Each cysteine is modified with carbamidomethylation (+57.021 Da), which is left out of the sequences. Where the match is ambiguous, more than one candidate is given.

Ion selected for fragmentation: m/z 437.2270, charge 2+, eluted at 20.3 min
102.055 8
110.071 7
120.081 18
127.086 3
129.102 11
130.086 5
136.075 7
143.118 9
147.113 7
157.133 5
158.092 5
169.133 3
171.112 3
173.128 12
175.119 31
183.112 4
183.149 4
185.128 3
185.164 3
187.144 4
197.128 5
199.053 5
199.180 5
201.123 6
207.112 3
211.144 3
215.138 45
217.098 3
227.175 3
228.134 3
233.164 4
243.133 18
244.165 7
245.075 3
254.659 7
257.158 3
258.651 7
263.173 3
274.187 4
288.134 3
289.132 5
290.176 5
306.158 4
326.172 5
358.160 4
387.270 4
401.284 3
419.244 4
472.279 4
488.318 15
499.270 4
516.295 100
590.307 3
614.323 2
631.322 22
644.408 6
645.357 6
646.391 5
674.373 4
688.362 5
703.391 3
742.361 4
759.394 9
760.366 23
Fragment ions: y1 +R 175.119; y2 +M 306.158; y3 +I 419.244; y4 +P 516.295; y4(2+) 258.651; y5 +D 631.322; y6 +E 760.366; b2 +IE 243.133; b3 +D 358.160; y1-17 158.092; y2-17 289.132; y4-17 499.270; y6-18 742.361; a2 215.138; int. PI-28 183.149; int. PI 211.144; int. ED 245.075; int. DPI 326.172; Imm-E 102.055
Sequence: IEDPIMR (prob. 99%)
Theoretical neutral mass: 872.4426 Da; Precursor mass error: -3.6 ppm; Share of listed intensity explained: 56%; Stretches of unproven order: none

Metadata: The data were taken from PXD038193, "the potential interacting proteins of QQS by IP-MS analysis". The sample comes from Arabidopsis thaliana. Sample conditions: material: anthers; time: flower stage 12-15; genotype: wild type; extract: anti-FLAG immunoprecipitation. Proteolytic enzyme: trypsin. Note that the data were acquired on LTQ with HCD fragmentation.